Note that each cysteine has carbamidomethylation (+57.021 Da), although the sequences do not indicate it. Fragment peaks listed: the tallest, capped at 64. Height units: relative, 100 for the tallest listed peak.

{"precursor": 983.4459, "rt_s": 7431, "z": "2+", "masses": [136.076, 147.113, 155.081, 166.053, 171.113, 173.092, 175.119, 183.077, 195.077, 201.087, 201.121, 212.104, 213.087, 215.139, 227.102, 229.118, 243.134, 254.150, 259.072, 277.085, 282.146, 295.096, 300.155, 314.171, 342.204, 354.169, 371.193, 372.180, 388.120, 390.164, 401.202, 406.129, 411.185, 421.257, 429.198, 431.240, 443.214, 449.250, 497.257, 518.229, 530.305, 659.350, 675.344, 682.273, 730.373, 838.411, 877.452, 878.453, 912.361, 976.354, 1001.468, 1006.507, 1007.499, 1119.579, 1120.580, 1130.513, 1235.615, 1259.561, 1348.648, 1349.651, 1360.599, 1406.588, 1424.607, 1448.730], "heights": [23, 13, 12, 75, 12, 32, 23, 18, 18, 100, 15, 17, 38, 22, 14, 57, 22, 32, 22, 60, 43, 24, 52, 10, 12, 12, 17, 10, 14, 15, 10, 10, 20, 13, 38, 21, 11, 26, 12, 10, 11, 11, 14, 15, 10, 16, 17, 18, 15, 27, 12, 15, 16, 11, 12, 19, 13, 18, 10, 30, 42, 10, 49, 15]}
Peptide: EAVELPLTHPEYYEEM[+15.9949] - fairly confident, 90%
Elemental formula: C88H128N18O31S
Monoisotopic mass: 1964.8714 Da
Mass error: +3.0 ppm
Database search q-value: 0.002
Source protein: Probable 26S proteasome regulatory subunit 4 (rpt-2, O16368)
Organism: Caenorhabditis elegans
Neutral mass: 1964.877 Da
Peak labels:
136.076 Imm-Y
166.053 y1
171.113 internal AV
173.092 a2
183.077 b2-H2O
201.087 b2
215.139 internal LT
227.102 internal PE
229.118 internal VE
243.134 internal EL
277.085 y2-H2O
282.146 b3-H2O
295.096 y2
300.155 b3
342.204 internal VEL
390.164 internal PEY
401.202 a4
406.129 y3-H2O
411.185 b4-H2O
429.198 b4
449.250 internal PLTH
675.344 internal PLTHPE
682.273 internal PEYYE
912.361 y7-CH4SO
976.354 y7
1360.599 y11-CH4SO
1406.588 y11-H2O
1424.607 y11

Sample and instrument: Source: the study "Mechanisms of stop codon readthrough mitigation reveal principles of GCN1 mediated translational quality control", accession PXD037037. Species in the dataset: Caenorhabditis elegans and Homo sapiens. Digested with trypsin. The fragmentation method was HCD, and the measurements were made on Q Exactive HF.